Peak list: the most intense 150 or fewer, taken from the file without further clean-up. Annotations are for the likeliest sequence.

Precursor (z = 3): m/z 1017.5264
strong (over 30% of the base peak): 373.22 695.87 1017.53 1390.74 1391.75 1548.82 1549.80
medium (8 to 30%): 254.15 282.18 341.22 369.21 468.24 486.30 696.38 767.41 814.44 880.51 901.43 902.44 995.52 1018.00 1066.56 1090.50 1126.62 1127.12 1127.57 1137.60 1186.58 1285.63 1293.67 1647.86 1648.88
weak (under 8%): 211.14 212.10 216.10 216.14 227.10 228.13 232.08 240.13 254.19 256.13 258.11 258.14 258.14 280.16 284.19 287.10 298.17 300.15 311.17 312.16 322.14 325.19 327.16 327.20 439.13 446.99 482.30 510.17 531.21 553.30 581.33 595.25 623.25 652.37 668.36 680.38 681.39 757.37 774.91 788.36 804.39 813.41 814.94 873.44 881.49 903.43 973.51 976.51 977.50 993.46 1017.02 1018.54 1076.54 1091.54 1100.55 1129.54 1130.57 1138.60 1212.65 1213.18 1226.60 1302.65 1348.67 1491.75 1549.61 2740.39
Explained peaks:
373.22: y3 +PTR
486.30: y4 +I
680.38: y5 +H(+57.02)
767.41: y6 +S
880.51: y7 +L
995.52: y8 +D
1066.56: y9 +A
1137.60: y10 +A
1293.67: y12 +GV
1390.74: y13 +P
695.87: y13^2
1548.82: y15 +GT
774.91: y15^2
1647.86: y16 +V
298.17: b3 +LSP
369.21: b4 +A
482.30: b5 +I
668.36: b7 +GE
977.50: y8-H2O
1091.54: y20-NH3^2
280.16: b3-H2O
341.22: a4
211.14: internal IP
228.13: internal GVA
232.08: internal AC(+57.02)
240.13: internal VGT-H2O
254.15: internal PGV
256.13: internal SPA
258.11: internal AAD
258.14: internal VGT
282.18: internal PAI
300.15: internal IGE
325.19: internal PGVA
439.13: internal C(+57.02)YD
468.24: internal PAIGE
581.33: internal PAIGEL
696.38: y13^2 iso1
1138.60: y10 iso1
1391.75: y13 iso1
Peptide call: LSPAIGELAC(+57.02)YDIVGTPGVAADLSH(+57.02)IPTR [0.90]
PTMs: carbamidomethylation on C10 and carbamidomethylation on H25
Theoretical neutral mass: 3049.5543 Da
Error: +1.0 ppm
Intensity explained: 52%
Cleavages seen: 16 of 28
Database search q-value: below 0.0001
Protein: malate dehydrogenase (MDH, B7GEG9)
Protein positions: 48-76
Taxon: Phaeodactylum tricornutum
Neutral mass: 3049.557 Da

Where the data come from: The sample derives from Phaeodactylum tricornutum. Experimental condition: material: cells. Digestion: trypsin. Instrument: Q Exactive Plus.